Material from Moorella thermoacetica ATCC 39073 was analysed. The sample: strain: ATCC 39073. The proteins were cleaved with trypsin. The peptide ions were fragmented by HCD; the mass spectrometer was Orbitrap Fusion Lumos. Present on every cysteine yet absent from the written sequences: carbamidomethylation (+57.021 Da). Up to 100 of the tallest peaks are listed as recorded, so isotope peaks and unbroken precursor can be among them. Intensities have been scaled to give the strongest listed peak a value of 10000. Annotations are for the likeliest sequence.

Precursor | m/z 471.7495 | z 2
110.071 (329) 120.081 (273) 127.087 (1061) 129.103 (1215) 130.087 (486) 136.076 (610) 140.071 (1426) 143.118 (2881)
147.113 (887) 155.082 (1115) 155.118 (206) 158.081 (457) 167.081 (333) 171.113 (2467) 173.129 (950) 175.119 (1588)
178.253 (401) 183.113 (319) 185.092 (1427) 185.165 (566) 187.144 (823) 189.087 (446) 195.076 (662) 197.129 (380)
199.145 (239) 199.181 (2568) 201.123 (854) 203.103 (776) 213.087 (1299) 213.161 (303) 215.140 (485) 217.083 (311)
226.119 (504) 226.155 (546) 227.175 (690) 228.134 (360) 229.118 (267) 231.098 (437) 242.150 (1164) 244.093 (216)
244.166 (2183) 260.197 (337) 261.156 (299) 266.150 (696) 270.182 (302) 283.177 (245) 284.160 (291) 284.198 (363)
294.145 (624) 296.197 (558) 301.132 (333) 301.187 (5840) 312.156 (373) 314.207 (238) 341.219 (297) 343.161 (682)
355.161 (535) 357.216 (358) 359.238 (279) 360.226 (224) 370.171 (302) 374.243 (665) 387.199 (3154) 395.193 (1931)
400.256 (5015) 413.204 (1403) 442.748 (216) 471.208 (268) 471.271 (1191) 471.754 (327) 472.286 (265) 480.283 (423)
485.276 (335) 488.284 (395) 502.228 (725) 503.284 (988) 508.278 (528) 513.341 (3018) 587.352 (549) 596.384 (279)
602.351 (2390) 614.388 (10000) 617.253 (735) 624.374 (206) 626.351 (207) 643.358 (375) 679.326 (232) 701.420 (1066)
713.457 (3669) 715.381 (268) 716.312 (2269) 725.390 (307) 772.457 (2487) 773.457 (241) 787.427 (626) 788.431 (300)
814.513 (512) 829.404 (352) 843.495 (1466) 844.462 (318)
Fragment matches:
175.119,y1 +R
387.199,y3 +PD
502.228,y4 +D
617.253,y5 +D
829.404,y7 +IV
227.175,b2 +LI
370.171,y3-NH3
199.181,a2
Putative peptide: LIVDDPDR
Assignment confidence: 0.90
Elemental formula: C40H67N11O15; Calculated monoisotopic mass: 941.4818 Da; Mass error: +2.8 ppm; Intensity explained: 10%
Likely also present: ETVTIVGPK/2 at m/z 472.28, with y1 147.113, b2 231.098, y2 244.166, y3 301.187, y4 400.256, y5 513.341, y6 614.388, y7 713.457